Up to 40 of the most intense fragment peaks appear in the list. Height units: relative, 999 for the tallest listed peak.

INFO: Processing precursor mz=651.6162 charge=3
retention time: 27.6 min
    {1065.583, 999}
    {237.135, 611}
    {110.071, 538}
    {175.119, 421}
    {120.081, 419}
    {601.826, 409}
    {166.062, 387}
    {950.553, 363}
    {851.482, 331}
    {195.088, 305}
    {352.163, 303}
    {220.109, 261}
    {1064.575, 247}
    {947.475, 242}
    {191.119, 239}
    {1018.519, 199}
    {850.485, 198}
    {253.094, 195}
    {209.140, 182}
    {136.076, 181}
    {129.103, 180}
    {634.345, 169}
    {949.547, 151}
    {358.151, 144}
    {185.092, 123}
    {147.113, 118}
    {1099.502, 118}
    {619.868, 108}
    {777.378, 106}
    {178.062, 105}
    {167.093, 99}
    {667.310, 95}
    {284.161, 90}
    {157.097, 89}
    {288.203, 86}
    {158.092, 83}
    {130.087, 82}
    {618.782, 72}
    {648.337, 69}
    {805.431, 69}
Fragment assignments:
mz,ion
175.119,y1+ +R
1099.502,y9+
618.782,y10++ +H
667.310,y11++ +P
158.092,y1-NH3+
191.119,a2+
110.071,Imm-H
120.081,Imm-F
Sequence: AFDDGNPHDIDEDLHSR
Confidence: leaning
Precursor neutral mass: 1951.827 Da

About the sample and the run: enzyme=trypsin. The data were collected using HCD fragmentation.